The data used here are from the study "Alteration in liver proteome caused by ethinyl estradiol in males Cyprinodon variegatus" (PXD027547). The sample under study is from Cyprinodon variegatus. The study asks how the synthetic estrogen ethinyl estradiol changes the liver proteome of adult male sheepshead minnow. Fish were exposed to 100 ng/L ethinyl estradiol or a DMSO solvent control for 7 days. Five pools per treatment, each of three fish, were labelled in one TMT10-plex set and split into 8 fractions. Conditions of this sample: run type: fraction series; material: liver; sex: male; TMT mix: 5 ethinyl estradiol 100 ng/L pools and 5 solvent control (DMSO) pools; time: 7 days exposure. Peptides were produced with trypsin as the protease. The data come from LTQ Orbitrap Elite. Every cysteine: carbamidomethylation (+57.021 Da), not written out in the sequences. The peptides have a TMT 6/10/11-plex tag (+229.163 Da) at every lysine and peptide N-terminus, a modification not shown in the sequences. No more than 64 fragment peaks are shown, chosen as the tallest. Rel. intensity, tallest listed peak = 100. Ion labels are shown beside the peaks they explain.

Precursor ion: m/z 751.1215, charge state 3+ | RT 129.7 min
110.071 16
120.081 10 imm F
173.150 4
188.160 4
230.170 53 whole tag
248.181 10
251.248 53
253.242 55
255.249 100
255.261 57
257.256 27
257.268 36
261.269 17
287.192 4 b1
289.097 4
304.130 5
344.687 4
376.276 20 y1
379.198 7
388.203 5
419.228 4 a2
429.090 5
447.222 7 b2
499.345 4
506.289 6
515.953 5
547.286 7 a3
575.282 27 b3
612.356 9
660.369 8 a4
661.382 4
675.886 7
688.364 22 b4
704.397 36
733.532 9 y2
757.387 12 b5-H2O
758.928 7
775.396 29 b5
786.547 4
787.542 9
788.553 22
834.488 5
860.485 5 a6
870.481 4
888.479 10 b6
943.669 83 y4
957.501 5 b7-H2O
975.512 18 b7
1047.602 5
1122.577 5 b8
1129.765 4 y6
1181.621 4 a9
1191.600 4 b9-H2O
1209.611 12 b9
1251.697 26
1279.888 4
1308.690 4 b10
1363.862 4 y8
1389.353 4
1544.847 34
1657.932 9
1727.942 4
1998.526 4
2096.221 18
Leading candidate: GCQLSLSFSVPIKK
How sure: firm
Modifications: only the fixed ones
Theoretical neutral mass: 2250.3378 Da
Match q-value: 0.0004
Organism: Cyprinodon variegatus
Neutral mass: 2250.343 Da